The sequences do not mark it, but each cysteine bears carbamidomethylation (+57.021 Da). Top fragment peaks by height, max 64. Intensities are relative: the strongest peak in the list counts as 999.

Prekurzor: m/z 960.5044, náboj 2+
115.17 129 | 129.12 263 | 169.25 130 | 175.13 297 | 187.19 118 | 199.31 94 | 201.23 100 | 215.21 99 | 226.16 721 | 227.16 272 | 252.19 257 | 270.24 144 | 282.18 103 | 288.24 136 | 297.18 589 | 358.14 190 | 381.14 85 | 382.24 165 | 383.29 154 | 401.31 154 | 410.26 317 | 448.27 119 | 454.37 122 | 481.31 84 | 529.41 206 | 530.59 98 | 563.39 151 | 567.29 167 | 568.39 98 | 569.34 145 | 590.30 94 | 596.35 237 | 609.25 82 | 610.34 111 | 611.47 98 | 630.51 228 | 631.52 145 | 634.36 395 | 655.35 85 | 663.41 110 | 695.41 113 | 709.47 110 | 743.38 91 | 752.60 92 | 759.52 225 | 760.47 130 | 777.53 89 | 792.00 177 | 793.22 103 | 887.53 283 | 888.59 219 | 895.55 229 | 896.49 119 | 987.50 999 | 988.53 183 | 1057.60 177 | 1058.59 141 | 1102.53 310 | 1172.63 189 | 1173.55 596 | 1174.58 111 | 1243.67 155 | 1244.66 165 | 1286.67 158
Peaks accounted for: 175.13 y1 +R | 448.27 y3 +SW | 663.41 y5 +SQ | 987.50 y8 +PLN | 1102.53 y9 +D | 1173.55 y10 +A | 1286.67 y11 +I | 743.38 y13++ +QA | 792.00 y14++ +P | 563.39 b5 | 634.36 b6 +A | 988.53 y8 13C | 1174.58 y10 13C
Candidates:
  (pyro)-QLLPQAIADPLNSQSWR | confident, 99%
Modifications: cyclisation to pyroglutamate on the N-terminus
Theoretical neutral mass: 1918.9901 Da
Error: +2.2 ppm
Matched intensity: 30%
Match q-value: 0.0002
Neutral mass: 1918.994 Da

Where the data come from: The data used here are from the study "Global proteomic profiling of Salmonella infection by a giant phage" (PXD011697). Sample: Salmonella phage SPN3US. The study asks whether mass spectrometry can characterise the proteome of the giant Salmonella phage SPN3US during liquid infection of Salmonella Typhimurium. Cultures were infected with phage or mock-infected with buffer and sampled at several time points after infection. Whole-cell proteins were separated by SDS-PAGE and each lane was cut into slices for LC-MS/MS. Conditions of this sample: material: cells; medium: M9CA medium with glucose. Proteolysis was carried out with trypsin. Instrument of acquisition: Orbitrap Fusion Lumos. Fragments were measured at unit resolution, so match them within 0.5 m/z.